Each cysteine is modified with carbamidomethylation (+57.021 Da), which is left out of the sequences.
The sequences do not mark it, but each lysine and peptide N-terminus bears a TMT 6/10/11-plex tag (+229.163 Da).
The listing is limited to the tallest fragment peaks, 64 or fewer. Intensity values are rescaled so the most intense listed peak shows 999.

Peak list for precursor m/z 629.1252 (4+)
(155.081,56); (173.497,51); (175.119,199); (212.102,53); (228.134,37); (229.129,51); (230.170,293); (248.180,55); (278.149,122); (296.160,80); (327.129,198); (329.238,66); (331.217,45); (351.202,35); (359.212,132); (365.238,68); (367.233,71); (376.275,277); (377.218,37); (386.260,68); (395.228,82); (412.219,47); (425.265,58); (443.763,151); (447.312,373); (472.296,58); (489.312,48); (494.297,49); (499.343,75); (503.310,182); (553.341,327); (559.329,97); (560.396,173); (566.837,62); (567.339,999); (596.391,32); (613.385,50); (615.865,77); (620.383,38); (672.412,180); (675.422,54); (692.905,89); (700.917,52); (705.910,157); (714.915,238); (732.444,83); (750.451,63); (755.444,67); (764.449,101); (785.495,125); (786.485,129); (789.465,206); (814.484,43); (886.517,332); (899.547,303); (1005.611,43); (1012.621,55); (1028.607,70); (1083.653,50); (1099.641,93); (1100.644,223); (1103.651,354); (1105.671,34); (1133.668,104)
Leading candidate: ELVKRNSELSEALQVLAR [90%]
Elemental formula: C104[13C]8H195N29[15N]2O33
Monoisotopic mass: 2512.4743 Da
Mass error: -1.0 ppm
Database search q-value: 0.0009
Marked peaks:
y1 175.119
y2-NH3 229.129
intact tag 230.170
a1 331.217
b1 359.212
b2 472.296
b14++ 1028.607
y10 1099.641
Likely co-fragmented peptide: EISILNIAR, charge 2, m/z 629.39; its peaks: b3 559.329, b4 672.412, b5 785.495, y7 786.485, b7 1012.621, b8 1083.653

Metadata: Origin (species): Sus scrofa domesticus. The sample: strain: Large White; material: myocardial tissue. enzyme=trypsin. The instrument in this experiment was Orbitrap Fusion; ions were fragmented by HCD.